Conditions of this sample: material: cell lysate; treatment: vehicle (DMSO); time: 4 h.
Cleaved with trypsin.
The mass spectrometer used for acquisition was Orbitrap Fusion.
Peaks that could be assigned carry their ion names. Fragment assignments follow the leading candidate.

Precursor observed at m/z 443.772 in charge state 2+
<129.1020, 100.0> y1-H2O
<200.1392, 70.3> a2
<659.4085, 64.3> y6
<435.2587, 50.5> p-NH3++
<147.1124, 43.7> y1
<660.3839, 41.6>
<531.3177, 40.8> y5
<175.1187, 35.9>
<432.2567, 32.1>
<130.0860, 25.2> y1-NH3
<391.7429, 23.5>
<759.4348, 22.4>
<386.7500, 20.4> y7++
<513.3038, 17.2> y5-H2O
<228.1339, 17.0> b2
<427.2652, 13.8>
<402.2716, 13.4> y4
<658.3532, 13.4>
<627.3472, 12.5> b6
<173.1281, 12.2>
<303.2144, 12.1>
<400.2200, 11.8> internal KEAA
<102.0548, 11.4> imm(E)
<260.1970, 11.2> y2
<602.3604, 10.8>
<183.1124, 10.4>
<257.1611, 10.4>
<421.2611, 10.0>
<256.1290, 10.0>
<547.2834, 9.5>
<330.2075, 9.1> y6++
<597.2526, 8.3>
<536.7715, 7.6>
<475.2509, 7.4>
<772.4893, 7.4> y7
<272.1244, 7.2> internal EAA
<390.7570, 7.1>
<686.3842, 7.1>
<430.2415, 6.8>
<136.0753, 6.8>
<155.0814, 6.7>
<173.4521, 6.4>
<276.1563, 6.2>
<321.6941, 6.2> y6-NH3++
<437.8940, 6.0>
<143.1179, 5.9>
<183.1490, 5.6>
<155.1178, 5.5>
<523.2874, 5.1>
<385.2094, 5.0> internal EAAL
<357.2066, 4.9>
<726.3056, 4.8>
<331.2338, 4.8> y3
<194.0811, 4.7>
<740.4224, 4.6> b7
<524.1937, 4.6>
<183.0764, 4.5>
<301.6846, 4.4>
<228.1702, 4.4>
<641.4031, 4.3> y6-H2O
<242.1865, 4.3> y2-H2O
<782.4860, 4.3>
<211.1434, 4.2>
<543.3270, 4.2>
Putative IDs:
1. NLKEAALK - very high
PTMs: none
Calculated mass: 885.5284 Da
Share of listed intensity explained: 58%
Protein: Hydrolyase, tartrate beta subunit/fumarate domain protein, Fe-S type (CLOSTASPAR_01201, C0CW47)
Protein's organism: [Clostridium] asparagiforme
Residues whose order the peaks leave open: none